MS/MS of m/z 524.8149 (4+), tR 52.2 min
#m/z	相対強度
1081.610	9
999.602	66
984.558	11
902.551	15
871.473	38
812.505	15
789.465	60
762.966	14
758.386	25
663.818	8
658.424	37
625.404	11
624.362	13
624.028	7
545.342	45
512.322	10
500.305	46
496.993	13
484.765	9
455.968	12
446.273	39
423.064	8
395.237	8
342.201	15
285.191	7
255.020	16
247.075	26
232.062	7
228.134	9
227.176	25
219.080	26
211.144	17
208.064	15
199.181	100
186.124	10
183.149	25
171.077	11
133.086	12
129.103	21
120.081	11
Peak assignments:
129.103: y1-H2O
183.149: int(IP-CO)
186.124: int(GK)
199.181: a2
211.144: int(IP)
219.080: int(DM-CO)
227.176: b2
228.134: int(VQ)
247.075: int(DM)
285.191: int(VGK)
342.201: b3
395.237: y7^2+
446.273: y4
500.305: y9^2+
545.342: y5
624.028: y17^3+
624.362: y17^3+ isotope
658.424: y6
762.966: y14^2+
789.465: y7
812.505: y15^2+
902.551: y8
984.558: b9
999.602: y9
First choice: LLDMVGKVQIPIMLVGNKK
How sure: confident, 99%
Modifications: none; Theoretical neutral mass: 2095.2261 Da; Precursor mass error: +2.1 ppm; Share of listed intensity explained: 75%

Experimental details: Taxonomy: Homo sapiens. Proteolysis was carried out with trypsin. MS2 fragmentation method: HCD.